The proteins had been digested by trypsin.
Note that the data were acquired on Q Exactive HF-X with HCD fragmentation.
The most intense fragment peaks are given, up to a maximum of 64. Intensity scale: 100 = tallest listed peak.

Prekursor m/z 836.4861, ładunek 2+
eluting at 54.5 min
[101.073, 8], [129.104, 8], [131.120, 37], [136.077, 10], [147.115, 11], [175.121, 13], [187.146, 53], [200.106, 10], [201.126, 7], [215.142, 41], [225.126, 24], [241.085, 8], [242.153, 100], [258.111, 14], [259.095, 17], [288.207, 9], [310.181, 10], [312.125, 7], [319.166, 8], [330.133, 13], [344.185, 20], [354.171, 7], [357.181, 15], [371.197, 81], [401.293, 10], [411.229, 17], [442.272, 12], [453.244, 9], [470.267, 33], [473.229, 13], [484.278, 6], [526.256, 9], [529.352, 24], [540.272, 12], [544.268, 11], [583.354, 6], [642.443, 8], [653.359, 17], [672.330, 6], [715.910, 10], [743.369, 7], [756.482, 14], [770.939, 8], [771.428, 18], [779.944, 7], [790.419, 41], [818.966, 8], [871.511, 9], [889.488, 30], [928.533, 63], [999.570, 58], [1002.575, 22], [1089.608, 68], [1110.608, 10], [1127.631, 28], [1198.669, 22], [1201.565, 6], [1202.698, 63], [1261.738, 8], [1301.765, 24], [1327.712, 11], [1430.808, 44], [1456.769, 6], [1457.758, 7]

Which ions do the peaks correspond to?
147.115 [y(1)] | 310.181 [y(2)] | 411.229 [y(3)] | 540.272 [y(4)] | 653.359 [y(5)] | 790.419 [y(6)] | 889.488 [y(7)] | 1002.575 [y(8)] | 1089.608 [y(9)] | 1202.698 [y(10)] | 1301.765 [y(11)] | 1430.808 [y(12)] | 715.910 [y(12)^2] | 779.944 [y(13)^2] | 242.153 [b(2)] | 371.197 [b(3)] | 470.267 [b(4)] | 583.354 [b(5)] | 1261.738 [b(11)] | 129.104 [y(1)-H2O] | 770.939 [y(13)-H2O^2] | 771.428 [y(13)-NH3^2] | 225.126 [b(2)-NH3] | 354.171 [b(3)-NH3] | 453.244 [b(4)-NH3] | 442.272 [a(4)] | 201.126 [internal-LS] | 258.111 [internal-QE] | 357.181 [internal-QEV] | 101.073 [Imm-Q] | 136.077 [Imm-Y]

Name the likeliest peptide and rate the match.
{"LQEVLSLVHLETYK": "90%"}
Likely interfering peptide: TLEEAQAGDNIGALLR, charge 2, m/z 835.95; its peaks: 175.121 [y(1)] | 215.142 [b(2)] | 288.207 [y(2)] | 344.185 [b(3)] | 401.293 [y(3)] | 473.229 [b(4)] | 529.352 [y(5)] | 544.268 [b(5)] | 672.330 [b(6)] | 743.369 [b(7)] | 756.482 [y(7)] | 871.511 [y(8)] | 928.533 [y(9)] | 999.570 [y(10)] | 1127.631 [y(11)] | 1198.669 [y(12)] | 1327.712 [y(13)]